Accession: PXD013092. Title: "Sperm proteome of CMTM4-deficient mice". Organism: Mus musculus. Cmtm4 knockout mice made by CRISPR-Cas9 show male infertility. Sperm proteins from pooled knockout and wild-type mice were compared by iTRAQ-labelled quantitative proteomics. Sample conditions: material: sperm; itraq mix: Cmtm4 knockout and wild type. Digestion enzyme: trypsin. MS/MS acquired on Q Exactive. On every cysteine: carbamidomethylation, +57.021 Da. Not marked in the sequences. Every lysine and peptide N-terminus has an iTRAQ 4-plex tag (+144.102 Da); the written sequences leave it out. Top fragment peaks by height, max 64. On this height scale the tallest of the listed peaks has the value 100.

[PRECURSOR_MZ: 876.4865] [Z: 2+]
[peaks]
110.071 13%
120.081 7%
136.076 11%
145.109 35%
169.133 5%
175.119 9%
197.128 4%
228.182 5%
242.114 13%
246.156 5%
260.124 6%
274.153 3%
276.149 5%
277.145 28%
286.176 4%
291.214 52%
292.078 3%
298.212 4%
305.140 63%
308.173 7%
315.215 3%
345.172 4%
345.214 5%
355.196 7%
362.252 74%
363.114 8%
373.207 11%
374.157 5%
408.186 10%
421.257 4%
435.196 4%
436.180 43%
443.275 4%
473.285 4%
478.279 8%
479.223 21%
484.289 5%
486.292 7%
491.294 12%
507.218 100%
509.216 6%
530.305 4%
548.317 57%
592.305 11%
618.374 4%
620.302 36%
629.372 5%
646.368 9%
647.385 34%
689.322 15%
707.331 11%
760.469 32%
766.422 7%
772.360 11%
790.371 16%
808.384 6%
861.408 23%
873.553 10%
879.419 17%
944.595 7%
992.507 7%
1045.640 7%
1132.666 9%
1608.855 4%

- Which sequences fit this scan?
  CMALSTAILVGEAK
Estimated confidence: confident

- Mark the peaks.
  y1 at 291.214, y2 at 362.252, y3 at 491.294, y4 at 548.317, y5 at 647.385, y6 at 760.469, y7 at 873.553, y8 at 944.595, y9 at 1045.640, y10 at 1132.666, b1 at 305.140, b2 at 436.180, b3 at 507.218, b4 at 620.302, b5 at 707.331, b6 at 808.384, b7 at 879.419, b8 at 992.507, y3-H2O at 473.285, y4-H2O at 530.305, y5-H2O at 629.372, b5-H2O at 689.322, b6-H2O at 790.371, b7-H2O at 861.408, a1 at 277.145, a2 at 408.186, a3 at 479.223, a4 at 592.305, STA-H2O internal at 242.114, STA internal at 260.124, TAI internal at 286.176, AIL internal at 298.212, ALST internal at 373.207, tag ion at 145.109

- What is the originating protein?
  Methylmalonate-semialdehyde/malonate-semialdehyde dehydrogenase [acylating], mitochondrial (Aldh6a1, Q9EQ20), residues 317 to 330.

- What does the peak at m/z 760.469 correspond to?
  The peak at m/z 760.469 is assigned to y6, which represents the last 6 residues (LVGEAK), charge 1+.

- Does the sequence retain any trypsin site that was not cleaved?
  None present.